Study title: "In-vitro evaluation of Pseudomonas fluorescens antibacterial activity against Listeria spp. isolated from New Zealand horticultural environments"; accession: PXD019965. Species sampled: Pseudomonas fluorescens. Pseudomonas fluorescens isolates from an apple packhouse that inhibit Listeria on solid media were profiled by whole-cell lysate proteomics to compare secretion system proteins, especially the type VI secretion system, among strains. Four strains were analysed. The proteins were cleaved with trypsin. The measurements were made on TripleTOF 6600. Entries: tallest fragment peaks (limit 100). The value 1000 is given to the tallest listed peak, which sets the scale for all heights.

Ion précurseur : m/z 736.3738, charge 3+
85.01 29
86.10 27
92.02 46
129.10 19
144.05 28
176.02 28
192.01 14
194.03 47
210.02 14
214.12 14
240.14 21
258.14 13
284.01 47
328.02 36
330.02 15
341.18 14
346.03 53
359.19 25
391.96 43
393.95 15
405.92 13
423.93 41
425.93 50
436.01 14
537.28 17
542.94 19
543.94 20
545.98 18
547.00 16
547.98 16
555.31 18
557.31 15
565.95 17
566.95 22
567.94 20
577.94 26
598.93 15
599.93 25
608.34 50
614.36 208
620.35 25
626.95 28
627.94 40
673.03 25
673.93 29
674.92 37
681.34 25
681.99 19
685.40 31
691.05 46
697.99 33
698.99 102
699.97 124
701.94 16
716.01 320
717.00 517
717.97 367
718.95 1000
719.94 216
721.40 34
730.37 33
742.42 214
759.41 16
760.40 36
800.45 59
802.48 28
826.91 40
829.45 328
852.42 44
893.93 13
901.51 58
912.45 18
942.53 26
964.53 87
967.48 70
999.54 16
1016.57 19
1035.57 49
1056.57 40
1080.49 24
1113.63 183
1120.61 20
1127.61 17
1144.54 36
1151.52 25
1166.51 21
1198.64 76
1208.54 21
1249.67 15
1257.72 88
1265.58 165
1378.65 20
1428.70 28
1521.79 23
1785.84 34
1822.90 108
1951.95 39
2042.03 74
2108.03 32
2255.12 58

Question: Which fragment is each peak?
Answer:
614.36: y5
685.40: y6 +A
742.42: y7 +G
829.45: y8 +S
942.53: y9 +L
999.54: y10 +G
1056.57: y11 +G
1127.61: y12 +A
1428.70: y15 +GDE
826.91: y17^2+ +SH
1822.90: y19 +GL
1951.95: y20 +E
2108.03: y22 +GV
555.31: b6
1080.49: b11
1151.52: b12 +A
1208.54: b13 +G
1265.58: b14 +G
1378.65: b15 +L
967.48: y20-18^2+
129.10: a2
730.37: precursor-18^3+
240.14: int. GLS-18
258.14: int. GLS
86.10: imm(L/I)

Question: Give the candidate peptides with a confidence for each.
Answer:
1. VGVEGLSHGDEAGGLSGAPVRDK (99%)

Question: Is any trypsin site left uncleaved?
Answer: 1 skipped, after R21.

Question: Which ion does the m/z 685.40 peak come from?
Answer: The peak at m/z 685.40 is the ion y6, which here means the last 6 residues (APVRDK), charge 1+.

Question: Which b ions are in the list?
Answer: b6, b11, b12, b13, b14 and b15.